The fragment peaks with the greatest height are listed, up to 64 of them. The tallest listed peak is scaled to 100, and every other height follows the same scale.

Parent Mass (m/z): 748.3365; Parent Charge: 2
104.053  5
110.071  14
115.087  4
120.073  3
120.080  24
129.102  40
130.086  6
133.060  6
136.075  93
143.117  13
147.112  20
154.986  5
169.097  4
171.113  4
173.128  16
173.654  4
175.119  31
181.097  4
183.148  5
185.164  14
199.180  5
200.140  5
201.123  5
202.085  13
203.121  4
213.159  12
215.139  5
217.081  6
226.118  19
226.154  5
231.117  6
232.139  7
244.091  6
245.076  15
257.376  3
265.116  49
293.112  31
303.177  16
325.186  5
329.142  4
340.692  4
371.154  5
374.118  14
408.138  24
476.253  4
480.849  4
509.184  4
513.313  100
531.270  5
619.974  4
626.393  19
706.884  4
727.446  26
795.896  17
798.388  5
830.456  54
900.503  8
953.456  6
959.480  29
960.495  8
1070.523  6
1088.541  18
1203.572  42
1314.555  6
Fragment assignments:
mz,ion
136.08,imm(Y)
175.12,y1
215.14,internal TL
217.08,internal ED-CO
232.14,y2
245.08,internal ED
265.12,a2
293.11,b2
303.18,y3
374.12,internal EDE
408.14,b3
513.31,y5
626.39,y6
727.45,y7
830.46,y8
1070.52,y10-H2O
1088.54,y10
1203.57,y11
Sequences that fit: {"YEDEECTLPIAGR": "near certain"}
Modifications: none
Chemical formula: C63H98N16O24S
Calculated monoisotopic mass: 1494.6661 Da
Error: -5.1 ppm
Matched intensity: 59%
Cleavages seen: 9 of 12
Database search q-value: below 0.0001
Source protein: Fibrillin-1 (FBN1, P35555)

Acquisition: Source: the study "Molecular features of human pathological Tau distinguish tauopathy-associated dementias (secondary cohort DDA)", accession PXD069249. Sample from Homo sapiens. Conditions of this sample: material: brain tissue, Brodmann area 39; extract: sarkosyl-insoluble fraction; clinical group: progressive supranuclear palsy. Digest: trypsin. Instrument and fragmentation method: Q Exactive HF, HCD.